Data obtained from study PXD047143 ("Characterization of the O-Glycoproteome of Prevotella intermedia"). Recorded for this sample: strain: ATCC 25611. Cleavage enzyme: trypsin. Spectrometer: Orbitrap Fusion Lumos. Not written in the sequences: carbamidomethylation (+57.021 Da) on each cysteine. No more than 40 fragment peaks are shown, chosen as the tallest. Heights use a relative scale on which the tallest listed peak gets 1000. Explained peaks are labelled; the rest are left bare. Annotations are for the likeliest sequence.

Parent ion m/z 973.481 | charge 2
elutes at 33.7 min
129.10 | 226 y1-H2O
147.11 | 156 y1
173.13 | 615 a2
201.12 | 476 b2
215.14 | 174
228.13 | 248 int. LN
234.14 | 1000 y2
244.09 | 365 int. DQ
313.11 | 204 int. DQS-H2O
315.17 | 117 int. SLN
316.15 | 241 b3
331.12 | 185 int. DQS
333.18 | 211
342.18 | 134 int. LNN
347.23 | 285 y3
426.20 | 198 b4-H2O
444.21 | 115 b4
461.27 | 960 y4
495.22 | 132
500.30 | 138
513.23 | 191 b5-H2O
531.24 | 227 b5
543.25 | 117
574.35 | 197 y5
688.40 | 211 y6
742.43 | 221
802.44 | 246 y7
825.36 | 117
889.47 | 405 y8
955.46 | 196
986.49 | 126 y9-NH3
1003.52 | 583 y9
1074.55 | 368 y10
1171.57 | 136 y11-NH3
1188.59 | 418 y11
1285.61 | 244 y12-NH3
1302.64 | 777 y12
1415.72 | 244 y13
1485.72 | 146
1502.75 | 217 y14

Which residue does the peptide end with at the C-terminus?
Lysine, i.e. K.

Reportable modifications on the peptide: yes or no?
Negative.

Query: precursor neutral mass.
In daltons, 1944.947, from (m/z − 1.00728) × 2.

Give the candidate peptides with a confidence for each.
- SLDQSLNNANSNNINISK (99%)

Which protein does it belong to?
Uncharacterized protein (CTM46_03220, A0A2D3LJ10), residues 74 to 91; number of other genes with the same peptide: 9.

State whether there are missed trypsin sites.
None were missed.